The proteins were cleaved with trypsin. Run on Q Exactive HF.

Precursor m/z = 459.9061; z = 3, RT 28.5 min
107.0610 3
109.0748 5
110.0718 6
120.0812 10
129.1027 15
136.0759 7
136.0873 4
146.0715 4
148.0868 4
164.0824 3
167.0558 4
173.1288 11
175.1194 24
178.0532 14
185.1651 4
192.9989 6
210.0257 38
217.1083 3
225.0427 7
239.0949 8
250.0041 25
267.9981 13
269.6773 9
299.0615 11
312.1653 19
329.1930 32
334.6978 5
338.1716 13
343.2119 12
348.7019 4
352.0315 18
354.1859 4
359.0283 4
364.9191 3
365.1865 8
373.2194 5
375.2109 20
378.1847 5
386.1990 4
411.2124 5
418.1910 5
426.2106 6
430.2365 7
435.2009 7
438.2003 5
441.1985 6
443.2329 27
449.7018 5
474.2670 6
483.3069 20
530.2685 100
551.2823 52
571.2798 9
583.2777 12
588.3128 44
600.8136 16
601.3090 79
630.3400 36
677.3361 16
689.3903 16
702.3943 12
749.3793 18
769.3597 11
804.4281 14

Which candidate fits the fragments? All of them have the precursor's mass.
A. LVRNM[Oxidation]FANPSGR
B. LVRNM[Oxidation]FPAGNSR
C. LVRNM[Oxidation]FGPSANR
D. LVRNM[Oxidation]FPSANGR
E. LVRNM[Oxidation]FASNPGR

E, which is LVRNM[Oxidation]FASNPGR.

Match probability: 0.99
Marked peaks:
m/z 120.0812: immonium F
m/z 175.1194: y1
m/z 185.1651: a2
m/z 312.1653: y3-NH3
m/z 329.1930: y3
m/z 426.2106: y4-NH3
m/z 443.2329: y4
m/z 483.3069: b4
m/z 530.2685: y5
m/z 551.2823: y10-CH4SO^2
m/z 583.2777: y10^2
m/z 601.3090: y6
m/z 630.3400: b5